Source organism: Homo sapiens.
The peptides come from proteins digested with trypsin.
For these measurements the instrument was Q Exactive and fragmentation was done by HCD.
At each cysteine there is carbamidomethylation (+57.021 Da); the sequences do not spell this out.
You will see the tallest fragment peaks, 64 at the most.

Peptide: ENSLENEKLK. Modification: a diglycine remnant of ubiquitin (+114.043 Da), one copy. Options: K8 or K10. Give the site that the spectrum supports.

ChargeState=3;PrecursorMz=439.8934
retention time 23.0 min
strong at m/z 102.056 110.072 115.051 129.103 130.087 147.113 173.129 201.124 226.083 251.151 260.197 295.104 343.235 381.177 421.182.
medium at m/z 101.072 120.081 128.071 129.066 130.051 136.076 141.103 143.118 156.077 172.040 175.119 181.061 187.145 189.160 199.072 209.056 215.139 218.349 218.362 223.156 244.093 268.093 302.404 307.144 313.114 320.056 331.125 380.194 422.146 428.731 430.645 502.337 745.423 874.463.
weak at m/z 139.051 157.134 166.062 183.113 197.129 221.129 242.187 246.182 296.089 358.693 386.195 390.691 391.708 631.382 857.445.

The modification is on K8: ENSLENEK[+114.0429]LK. The site that agrees with y1 at 147.113 and y2 at 260.197 is K8 and not K10.

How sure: 0.99
Peak assignments:
| m/z | ion |
|---|---|
| 129.103 | y1-H2O |
| 147.113 | y1 |
| 102.056 | a1 |
| 130.087 | y1-NH3 |
| 226.083 | b2-H2O |
| 260.197 | y2 |
| 313.114 | b3-H2O |
| 502.337 | y3 |
| 244.093 | b2 |
| 745.423 | y5 |
| 874.463 | y6 |
| 428.731 | y6-H2O^2+ |
| 331.125 | b3 |
| 631.382 | y4 |
| 857.445 | y6-NH3 |
| 242.187 | y2-H2O |